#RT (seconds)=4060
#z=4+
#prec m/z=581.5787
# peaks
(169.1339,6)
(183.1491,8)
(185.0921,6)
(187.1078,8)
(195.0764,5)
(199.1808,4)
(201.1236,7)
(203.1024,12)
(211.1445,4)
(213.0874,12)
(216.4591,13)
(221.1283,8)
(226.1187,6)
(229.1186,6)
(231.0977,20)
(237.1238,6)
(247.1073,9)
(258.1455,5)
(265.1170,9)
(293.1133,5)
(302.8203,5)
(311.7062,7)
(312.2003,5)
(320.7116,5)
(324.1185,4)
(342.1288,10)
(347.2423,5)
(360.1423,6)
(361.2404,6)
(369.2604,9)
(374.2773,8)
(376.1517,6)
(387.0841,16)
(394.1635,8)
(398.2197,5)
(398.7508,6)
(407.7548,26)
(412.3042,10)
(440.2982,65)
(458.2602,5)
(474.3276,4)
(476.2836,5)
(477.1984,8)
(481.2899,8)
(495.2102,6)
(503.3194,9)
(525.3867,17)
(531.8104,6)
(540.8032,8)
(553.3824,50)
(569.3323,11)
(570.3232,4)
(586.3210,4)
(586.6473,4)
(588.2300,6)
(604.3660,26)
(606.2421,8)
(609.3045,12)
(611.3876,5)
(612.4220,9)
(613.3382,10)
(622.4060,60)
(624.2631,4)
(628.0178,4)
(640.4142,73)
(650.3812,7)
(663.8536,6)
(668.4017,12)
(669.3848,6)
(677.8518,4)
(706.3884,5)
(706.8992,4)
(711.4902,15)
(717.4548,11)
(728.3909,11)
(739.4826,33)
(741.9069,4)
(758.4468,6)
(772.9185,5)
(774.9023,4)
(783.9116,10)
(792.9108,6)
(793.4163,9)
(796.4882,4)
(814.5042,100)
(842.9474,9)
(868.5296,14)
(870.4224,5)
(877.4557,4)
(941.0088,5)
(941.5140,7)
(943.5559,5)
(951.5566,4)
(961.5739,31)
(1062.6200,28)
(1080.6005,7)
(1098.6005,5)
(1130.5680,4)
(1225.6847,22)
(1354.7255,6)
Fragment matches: 374.28 y3 | 503.32 y4 | 604.37 y5 | 717.45 y6 | 814.50 y7 | 407.75 y7^2 | 961.57 y8 | 481.29 y8^2 | 1062.62 y9 | 531.81 y9^2 | 1225.68 y10 | 1354.73 y11 | 728.39 y12^2 | 792.91 y13^2 | 369.26 b3 | 440.30 b4 | 553.38 b5 | 640.41 b6 | 320.71 b6^2 | 739.48 b7 | 868.53 b8 | 796.49 y7-H2O | 398.75 y7-H2O^2 | 943.56 y8-H2O | 783.91 y13-H2O^2 | 877.46 y15-NH3^2 | 622.41 b6-H2O | 311.71 b6-H2O^2 | 312.20 b6-NH3^2 | 361.24 b7-H2O^2 | 951.56 b9-H2O | 476.28 b9-H2O^2 | 1080.60 b10-H2O | 540.80 b10-H2O^2 | 412.30 a4 | 525.39 a5 | 612.42 a6 | 711.49 a7 | 183.15 internal-PL-CO | 187.11 internal-SV | 201.12 internal-LS | 203.10 internal-ET-CO | 211.14 internal-PL | 213.09 internal-ET-H2O | 229.12 internal-VE | 231.10 internal-ET | 237.12 internal-YT-CO | 247.11 internal-YT-H2O | 258.15 internal-EK | 265.12 internal-YT | 293.11 internal-EY | 342.13 internal-ETE-H2O | 360.14 internal-ETE | 376.15 internal-TEY-H2O | 394.16 internal-TEY | 458.26 internal-TEKV | 495.21 internal-TEYT | 569.33 internal-PLTEK | 668.40 internal-PLTEKV | 793.42 y13^2 isotope
Top hit: RVLALSVETEYTFPLTEKVK (very high)
Calculated mass: 2322.2835 Da | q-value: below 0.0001 | Protein match: Large ribosomal subunit protein uL10 (Rplp0, P14869) | Protein positions: 247-266 | Protein's organism: Mus musculus | Observed mass: 2322.286 Da | Residues whose order the peaks leave open: R1-L3, K18-K20

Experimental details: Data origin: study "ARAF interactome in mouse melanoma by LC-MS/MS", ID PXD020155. This sample is of Mus musculus origin. NP40 lysis; anti-ARAF immunoprecipitation with protein-A magnetic beads; on-bead trypsin/LysC digestion; C18 StageTip desalting; nanoLC on a 50 cm C18 column; Q Exactive HF-X, data-dependent top-20 HCD, label-free. Sample conditions: strain: NRAS-mutated mouse melanoma cells; material: cultured melanoma cells; medium: HAM F-12 with 10% fetal bovine serum; extract: anti-ARAF immunoprecipitation, on-bead tryptic digest. The protease here was trypsin. Recorded with HCD fragmentation (instrument: Q Exactive HF-X).